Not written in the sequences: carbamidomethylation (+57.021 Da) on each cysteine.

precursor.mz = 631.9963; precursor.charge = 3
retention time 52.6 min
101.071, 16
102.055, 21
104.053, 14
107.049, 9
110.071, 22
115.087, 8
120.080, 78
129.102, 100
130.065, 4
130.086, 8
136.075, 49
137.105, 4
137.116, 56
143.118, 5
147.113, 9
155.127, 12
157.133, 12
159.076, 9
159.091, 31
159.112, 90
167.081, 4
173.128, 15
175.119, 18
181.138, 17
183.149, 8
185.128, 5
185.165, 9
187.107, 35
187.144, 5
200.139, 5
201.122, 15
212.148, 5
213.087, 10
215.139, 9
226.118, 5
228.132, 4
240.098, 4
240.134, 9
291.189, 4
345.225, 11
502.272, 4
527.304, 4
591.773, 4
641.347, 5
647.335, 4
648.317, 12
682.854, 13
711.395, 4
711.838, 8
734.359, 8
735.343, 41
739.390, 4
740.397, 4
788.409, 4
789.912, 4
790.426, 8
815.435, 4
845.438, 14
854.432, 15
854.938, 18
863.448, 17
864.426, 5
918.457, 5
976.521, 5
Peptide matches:
1. SVETLKEMIKSGMN(deam)VAR (99%)
Modified residues: deamidation on N14; Theoretical neutral mass: 1892.9700 Da; Error: -1.5 ppm; Share of listed intensity explained: 35%; Protein match: Pyruvate kinase PKM (PKM, P14618); Location: 57-73; Taxon: Homo sapiens; Neutral mass: 1892.967 Da
Identified fragments:
* 175.12 = y1
* 345.23 = y3
* 648.32 = y6
* 735.34 = y7
* 863.45 = y8
* 976.52 = y9
* 682.85 = y12 2+
* 739.39 = y13 2+
* 789.91 = y14 2+
* 854.43 = y15 2+
* 187.11 = b2
* 918.46 = b8
* 845.44 = y8-H2O
* 641.35 = b6-NH3
* 159.11 = a2
* 102.06 = immonium E
* 104.05 = immonium M
* 854.94 = y15 2+ isotope

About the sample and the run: This one is from Homo sapiens. Sample conditions: material: cell lysate; method: SILAC, Q Exactive; silac pair: MCF-10A vs MCF-7. Digestion was done with trypsin. The fragments were produced by HCD.